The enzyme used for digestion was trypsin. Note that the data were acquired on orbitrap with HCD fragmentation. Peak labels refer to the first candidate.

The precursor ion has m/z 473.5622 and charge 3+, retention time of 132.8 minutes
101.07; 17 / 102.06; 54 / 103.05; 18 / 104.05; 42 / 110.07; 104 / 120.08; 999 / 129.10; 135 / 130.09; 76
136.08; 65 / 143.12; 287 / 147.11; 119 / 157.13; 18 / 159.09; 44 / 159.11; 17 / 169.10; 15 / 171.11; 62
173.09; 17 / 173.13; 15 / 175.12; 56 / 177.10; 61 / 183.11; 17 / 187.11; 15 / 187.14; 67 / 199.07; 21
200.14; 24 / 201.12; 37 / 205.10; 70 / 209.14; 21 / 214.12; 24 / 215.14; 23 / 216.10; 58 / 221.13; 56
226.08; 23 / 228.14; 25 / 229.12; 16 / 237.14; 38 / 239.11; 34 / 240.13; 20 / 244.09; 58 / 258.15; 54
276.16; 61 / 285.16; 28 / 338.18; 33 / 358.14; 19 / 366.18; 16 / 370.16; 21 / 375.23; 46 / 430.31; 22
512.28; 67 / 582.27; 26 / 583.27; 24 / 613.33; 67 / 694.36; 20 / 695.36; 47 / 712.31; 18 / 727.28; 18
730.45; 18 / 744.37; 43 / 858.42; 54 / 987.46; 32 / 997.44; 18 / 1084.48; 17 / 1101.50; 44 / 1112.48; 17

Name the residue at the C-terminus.
Lysine, i.e. K.

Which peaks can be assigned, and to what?
147.11	y1+ +K
276.16	y2+ +E
375.23	y3+ +V
512.28	y4+ +H
613.33	y5+ +T
744.37	y6+ +M
858.42	y7+ +N
987.46	y8+ +E
1101.50	y9+ +N
205.10	b2+ +FG
129.10	y1-H2O+
130.09	y1-NH3+
258.15	y2-H2O+
1084.48	y9-NH3+
177.10	a2+
143.12	int(GI-CO)
171.11	int(GI)
200.14	int(IN-CO)
201.12	int(VE-CO)
209.14	int(HV-CO)
216.10	int(NE-CO)
226.08	int(NE-H2O)
228.14	int(IN)
229.12	int(VE)
237.14	int(HV)
239.11	int(TH)
244.09	int(NE)
285.16	int(GIN)
338.18	int(THV)
358.14	int(NEN)
366.18	int(HVE)
370.16	int(MTH)
102.06	imm. E
104.05	imm. M
110.07	imm. H
120.08	imm. F

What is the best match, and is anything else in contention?
* FGINENMTHVEK	0.99

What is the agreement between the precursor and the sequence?
m/z calculated: 473.5626. Resulting error: -0.9 ppm.